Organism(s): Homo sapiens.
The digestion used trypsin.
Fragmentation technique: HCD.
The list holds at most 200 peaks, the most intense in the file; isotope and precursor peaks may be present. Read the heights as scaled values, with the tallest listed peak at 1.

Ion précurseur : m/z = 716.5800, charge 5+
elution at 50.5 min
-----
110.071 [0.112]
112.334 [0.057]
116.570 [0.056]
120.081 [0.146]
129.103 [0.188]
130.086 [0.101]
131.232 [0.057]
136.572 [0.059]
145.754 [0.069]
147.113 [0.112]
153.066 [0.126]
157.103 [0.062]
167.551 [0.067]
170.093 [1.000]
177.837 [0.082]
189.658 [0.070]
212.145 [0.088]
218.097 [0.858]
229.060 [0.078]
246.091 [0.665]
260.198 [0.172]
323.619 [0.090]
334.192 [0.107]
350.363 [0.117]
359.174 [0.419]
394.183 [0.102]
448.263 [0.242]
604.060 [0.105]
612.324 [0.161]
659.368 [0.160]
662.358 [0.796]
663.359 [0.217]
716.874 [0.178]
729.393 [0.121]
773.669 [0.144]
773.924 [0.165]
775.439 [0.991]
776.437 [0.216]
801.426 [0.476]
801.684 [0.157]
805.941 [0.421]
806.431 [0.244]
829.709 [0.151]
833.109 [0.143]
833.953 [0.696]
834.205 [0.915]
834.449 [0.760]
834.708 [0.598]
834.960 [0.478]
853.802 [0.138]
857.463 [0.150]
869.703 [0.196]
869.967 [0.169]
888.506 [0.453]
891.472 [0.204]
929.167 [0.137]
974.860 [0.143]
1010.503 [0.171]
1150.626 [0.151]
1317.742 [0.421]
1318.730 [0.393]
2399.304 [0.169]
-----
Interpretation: NMLEAVHTIHQHGIVHSDLKPANFLIVDGMLK with an M+1 precursor, 45% / NMLEAVHTIHQ(+0.98)HGIVHSDLKPANFLIVDGMLK, 35% / NMLEAVHTIHQHGIVHSDLKPAN(+0.98)FLIVDGMLK, 10%
Source protein: Dual specificity protein kinase TTK (TTK, P33981)
Taxon: Homo sapiens
Precursor neutral mass: 3577.864 Da (M+1 peak)
Assigned peaks under the best match: 147.113 -> y1; 260.198 -> y2; 448.263 -> y4; 662.358 -> y6; 775.439 -> y7; 888.506 -> y8; 1317.742 -> y12; 659.368 -> y12 2+; 246.091 -> b2; 359.174 -> b3; 1010.503 -> b18 2+; 129.103 -> y1-H2O; 130.086 -> y1-NH3; 229.060 -> b2-NH3; 218.097 -> a2; 110.071 -> imm H; 120.081 -> imm F; 663.359 -> y6 13C; 776.437 -> y7 13C